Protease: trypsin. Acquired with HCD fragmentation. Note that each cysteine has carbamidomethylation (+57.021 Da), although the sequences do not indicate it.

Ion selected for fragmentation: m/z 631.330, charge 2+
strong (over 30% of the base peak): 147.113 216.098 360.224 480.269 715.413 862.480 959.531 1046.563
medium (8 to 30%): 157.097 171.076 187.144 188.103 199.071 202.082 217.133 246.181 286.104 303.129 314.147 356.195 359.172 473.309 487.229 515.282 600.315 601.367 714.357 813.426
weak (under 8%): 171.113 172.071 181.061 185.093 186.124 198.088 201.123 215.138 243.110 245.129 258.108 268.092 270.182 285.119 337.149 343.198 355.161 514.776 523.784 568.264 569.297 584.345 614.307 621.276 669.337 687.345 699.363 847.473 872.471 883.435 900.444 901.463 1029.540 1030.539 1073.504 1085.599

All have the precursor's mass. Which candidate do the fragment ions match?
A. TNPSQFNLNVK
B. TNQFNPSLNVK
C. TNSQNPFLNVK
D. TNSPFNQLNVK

Best fit: D

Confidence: 99%
What each peak is: 147.11 (y(1)), 157.10 (int. SP-CO), 185.09 (int. SP), 188.10 (a(2)), 198.09 (b(2)-H2O), 199.07 (b(2)-NH3), 202.08 (int. NS), 216.10 (b(2)), 217.13 (int. PF-CO), 243.11 (int. NQ), 245.13 (int. PF), 246.18 (y(2)), 285.12 (b(3)-H2O), 286.10 (b(3)-NH3), 303.13 (b(3)), 343.20 (y(3)-NH3), 356.20 (int. NQL), 359.17 (int. PFN), 360.22 (y(3)), 473.31 (y(4)), 480.27 (y(8)(2+)), 487.23 (int. PFNQ), 514.78 (y(9)-H2O(2+)), 523.78 (y(9)(2+)), 584.35 (y(5)-NH3), 600.32 (int. PFNQL), 601.37 (y(5)), 714.36 (int. PFNQLN), 715.41 (y(6)), 862.48 (y(7)), 959.53 (y(8)), 1029.54 (y(9)-NH3), 1030.54 (y(9)-NH3 M+1), 1046.56 (y(9))